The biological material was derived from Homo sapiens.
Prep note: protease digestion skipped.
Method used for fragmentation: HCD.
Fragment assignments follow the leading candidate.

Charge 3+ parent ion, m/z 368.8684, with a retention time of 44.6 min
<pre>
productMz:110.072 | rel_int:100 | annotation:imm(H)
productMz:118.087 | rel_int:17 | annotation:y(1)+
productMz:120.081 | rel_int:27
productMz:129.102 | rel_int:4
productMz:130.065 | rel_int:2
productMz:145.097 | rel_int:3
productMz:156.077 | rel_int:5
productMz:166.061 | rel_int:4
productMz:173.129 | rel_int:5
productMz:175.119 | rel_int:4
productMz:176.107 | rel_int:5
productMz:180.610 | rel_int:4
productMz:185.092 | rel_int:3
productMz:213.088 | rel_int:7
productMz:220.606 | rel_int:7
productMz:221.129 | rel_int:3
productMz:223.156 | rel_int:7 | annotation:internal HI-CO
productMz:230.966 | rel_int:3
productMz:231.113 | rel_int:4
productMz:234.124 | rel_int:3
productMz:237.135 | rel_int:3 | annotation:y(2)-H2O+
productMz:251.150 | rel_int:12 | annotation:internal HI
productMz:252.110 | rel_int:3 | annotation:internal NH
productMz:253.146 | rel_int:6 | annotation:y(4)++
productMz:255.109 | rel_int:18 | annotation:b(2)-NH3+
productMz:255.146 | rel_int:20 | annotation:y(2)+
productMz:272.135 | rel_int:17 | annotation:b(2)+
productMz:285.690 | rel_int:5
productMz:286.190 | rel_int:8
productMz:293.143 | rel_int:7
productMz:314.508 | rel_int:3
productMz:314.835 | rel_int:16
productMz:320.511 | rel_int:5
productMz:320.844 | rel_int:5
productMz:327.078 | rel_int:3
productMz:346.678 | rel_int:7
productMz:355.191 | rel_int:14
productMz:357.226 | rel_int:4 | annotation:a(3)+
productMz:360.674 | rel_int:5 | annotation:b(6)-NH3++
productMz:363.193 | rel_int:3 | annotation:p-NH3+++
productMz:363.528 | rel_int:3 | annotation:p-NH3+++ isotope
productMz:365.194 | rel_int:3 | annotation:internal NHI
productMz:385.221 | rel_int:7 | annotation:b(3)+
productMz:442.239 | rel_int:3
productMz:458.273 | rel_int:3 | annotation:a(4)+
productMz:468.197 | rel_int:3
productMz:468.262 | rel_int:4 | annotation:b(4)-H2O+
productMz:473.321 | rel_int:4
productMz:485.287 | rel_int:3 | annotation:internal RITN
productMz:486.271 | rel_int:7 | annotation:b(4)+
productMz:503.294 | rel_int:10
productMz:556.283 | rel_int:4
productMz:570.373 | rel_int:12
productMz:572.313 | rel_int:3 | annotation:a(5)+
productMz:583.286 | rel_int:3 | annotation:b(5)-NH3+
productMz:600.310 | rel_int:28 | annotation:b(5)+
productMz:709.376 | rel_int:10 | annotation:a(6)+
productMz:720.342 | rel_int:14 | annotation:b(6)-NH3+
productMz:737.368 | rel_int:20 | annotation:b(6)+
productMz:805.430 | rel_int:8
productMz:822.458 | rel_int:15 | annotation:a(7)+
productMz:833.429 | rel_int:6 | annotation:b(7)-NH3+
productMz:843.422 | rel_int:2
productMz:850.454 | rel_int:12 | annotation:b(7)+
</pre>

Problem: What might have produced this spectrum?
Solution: DRITNHIHV (confidence 0.99)

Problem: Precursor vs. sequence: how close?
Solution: By calculation the m/z is 368.8685, which means an error of -0.2 ppm.

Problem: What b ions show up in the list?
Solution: b2, b3, b4, b5, b6 and b7.

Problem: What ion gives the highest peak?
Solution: m/z 110.072 is imm(H): the immonium ion of histidine.

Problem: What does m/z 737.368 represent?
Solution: At m/z 737.368: b(6)+, corresponding to the first 6 residues (DRITNH), charge 1+.